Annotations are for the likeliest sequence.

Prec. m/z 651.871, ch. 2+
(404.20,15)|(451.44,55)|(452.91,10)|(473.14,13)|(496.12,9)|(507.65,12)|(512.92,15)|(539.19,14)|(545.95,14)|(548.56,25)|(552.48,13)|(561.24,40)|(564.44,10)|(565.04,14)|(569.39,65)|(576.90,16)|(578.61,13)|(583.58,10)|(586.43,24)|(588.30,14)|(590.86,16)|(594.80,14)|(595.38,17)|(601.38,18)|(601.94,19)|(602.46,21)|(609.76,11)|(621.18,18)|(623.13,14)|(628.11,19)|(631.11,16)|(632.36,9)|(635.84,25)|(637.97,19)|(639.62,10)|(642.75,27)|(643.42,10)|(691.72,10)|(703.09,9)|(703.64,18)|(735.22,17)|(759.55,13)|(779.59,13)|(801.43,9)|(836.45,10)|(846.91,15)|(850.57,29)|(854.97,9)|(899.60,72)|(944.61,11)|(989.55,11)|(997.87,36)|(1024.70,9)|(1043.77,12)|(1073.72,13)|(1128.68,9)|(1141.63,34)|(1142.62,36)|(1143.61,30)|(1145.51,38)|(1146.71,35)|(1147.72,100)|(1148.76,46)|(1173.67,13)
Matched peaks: {"y6": 899.60, "b5": 997.87, "b4": 850.57, "b3": 703.64, "b6": 1128.68}
Leading candidate: [+304.2071]-VWLFFMR
Reliability: 90%
Explained intensity: 12%
Bond coverage: 5 of 6
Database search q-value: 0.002
Organism: Mus musculus
Order not shown by the fragments: W2-L3

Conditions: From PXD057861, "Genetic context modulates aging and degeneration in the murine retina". Organism of origin: Mus musculus. Conditions of this sample: material: retina; mixed conditions: nine mouse strains at 4, 12 and 18 months, both sexes, plus pooled carrier channel. The proteins had been digested by trypsin. Precursors were fragmented using CID; instrument: Orbitrap Eclipse. Fragment tolerance: 0.5 m/z.